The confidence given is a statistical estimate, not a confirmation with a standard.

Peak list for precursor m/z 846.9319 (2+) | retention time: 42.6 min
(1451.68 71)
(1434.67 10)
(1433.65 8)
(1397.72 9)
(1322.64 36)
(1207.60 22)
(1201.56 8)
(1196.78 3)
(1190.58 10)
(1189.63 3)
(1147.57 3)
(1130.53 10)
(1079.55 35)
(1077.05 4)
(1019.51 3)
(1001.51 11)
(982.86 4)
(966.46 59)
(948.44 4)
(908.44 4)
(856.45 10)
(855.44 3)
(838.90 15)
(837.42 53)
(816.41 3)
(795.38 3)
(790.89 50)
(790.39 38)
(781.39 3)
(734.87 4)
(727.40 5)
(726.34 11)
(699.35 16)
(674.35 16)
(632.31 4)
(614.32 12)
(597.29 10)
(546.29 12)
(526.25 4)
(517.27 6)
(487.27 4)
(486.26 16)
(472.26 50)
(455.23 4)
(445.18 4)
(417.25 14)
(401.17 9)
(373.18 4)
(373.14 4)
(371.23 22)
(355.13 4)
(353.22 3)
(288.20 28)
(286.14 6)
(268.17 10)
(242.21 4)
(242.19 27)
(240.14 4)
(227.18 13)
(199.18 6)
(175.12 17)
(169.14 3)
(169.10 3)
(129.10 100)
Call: IKEDQLEYQEELR [0.99]
Mods: none
Calculated mass: 1691.8366 Da
Matched intensity: 67%
Source protein: Dedicator of cytokinesis protein 10 (DOCK10, Q96BY6)
Position in protein: 2119-2131
Measured neutral mass: 1691.849 Da
Ions assigned:
(1451.68 71) "y11"
(1434.67 10) "y11-NH3"
(1433.65 8) "y11-H2O"
(1397.72 9) "?"
(1322.64 36) "y10"
(1207.60 22) "y9"
(1201.56 8) "?"
(1196.78 3) "?"
(1190.58 10) "y9-NH3"
(1189.63 3) "?"
(1147.57 3) "b9"
(1130.53 10) "b9-NH3"
(1079.55 35) "y8"
(1077.05 4) "?"
(1019.51 3) "b8"
(1001.51 11) "b8-H2O"
(982.86 4) "?"
(966.46 59) "y7"
(948.44 4) "y7-H2O"
(908.44 4) "?"
(856.45 10) "b7"
(855.44 3) "?"
(838.90 15) "?"
(837.42 53) "y6"
(816.41 3) "?"
(795.38 3) "?"
(790.89 50) "y12++ 13C"
(790.39 38) "y12++"
(781.39 3) "y12-H2O++"
(734.87 4) "?"
(727.40 5) "b6"
(726.34 11) "y11++"
(699.35 16) "?"
(674.35 16) "y5"
(632.31 4) "?"
(614.32 12) "b5"
(597.29 10) "b5-NH3"
(546.29 12) "y4"
(526.25 4) "?"
(517.27 6) "?"
(487.27 4) "?"
(486.26 16) "b4"
(472.26 50) "?"
(455.23 4) "?"
(445.18 4) "?"
(417.25 14) "y3"
(401.17 9) "?"
(373.18 4) "internal-KED"
(373.14 4) "internal-EDQ"
(371.23 22) "b3"
(355.13 4) "internal-EDQ-H2O"
(353.22 3) "b3-H2O"
(288.20 28) "y2"
(286.14 6) "?"
(268.17 10) "?"
(242.21 4) "?"
(242.19 27) "b2"
(240.14 4) "?"
(227.18 13) "?"
(199.18 6) "?"
(175.12 17) "y1"
(169.14 3) "?"
(169.10 3) "?"
(129.10 100) "?"

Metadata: Taxon: Homo sapiens. Fragmented using HCD.